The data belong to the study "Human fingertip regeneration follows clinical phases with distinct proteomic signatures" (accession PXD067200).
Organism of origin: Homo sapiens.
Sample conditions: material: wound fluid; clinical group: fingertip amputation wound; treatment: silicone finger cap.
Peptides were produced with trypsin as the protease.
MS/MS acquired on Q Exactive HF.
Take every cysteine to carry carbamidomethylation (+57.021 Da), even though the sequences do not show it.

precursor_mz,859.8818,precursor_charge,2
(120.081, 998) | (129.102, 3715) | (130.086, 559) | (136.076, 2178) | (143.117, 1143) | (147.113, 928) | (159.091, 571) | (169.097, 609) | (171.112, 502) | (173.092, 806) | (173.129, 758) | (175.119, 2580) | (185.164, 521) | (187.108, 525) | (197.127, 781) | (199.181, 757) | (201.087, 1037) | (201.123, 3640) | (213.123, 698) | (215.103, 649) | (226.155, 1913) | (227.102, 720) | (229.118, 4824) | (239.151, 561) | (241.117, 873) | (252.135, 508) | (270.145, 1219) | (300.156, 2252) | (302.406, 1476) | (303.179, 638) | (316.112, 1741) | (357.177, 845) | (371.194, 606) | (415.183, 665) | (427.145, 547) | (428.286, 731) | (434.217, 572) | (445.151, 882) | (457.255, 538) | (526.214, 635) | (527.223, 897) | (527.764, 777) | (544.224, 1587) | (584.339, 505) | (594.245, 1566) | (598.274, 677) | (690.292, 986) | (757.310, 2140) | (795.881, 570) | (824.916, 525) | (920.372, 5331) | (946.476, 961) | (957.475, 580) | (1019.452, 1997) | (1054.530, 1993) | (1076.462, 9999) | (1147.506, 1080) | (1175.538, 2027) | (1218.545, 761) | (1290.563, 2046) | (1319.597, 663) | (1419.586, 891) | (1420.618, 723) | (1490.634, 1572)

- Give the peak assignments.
  136.076: immonium Y, 173.092: int. EA-CO, 175.119: y1, 187.108: int. DV-CO, 201.087: int. EA, 201.123: a2, 215.103: int. DV, 229.118: b2, 300.156: b3, 303.179: y2, 316.112: int. AED, 371.194: int. DVGV, 415.183: int. AEDV, 434.217: y3, 526.214: b5-H2O, 544.224: b5, 594.245: y4, 757.310: y5, 920.372: y6, 1019.452: y7, 1076.462: y8, 1175.538: y9, 1290.563: y10, 1419.586: y11, 1490.634: y12

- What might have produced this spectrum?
  1. VEAEDVGVYYCMQR (99%)

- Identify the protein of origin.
  Immunoglobulin kappa variable 2-40 (IGKV2-40, A0A087WW87), residues 104 to 117.